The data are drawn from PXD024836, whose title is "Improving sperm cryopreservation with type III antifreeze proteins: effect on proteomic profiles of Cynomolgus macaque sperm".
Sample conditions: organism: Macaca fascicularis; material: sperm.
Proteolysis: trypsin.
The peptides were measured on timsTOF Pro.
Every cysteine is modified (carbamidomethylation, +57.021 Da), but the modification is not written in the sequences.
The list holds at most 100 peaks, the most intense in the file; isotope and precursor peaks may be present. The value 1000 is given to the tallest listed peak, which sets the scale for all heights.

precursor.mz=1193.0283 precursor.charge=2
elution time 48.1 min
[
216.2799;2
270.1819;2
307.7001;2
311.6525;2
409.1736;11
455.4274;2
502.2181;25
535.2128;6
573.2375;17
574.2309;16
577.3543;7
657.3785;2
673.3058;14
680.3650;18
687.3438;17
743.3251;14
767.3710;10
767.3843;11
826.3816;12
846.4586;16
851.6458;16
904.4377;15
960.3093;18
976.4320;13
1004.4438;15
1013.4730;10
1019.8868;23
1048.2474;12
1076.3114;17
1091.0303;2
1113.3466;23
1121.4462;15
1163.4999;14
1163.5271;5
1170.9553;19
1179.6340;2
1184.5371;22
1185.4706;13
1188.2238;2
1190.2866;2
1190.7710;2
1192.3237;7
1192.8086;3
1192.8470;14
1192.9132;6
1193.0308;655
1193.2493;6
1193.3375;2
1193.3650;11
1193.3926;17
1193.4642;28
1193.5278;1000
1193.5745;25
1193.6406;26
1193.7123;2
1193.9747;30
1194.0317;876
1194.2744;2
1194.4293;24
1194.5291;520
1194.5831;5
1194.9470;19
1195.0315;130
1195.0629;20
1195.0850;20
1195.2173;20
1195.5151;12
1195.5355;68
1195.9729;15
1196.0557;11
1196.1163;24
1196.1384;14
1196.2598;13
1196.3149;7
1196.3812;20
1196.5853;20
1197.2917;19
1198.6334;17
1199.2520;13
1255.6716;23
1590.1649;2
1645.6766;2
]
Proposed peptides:
1. TEDEVVSTDFVGDSHSSIFDAK: 75%
Measured neutral mass: 2384.042 Da
Identified fragments:
| m/z | ion |
|---|---|
| 680.3650 | y6 |
| 767.3843 | y7 |
| 904.4377 | y8 |
| 1163.5271 | y11 |
| 574.2309 | b5 |
| 673.3058 | b6 |
| 1184.5371 | precursor-NH3++ |
| 1193.0308 | precursor++ |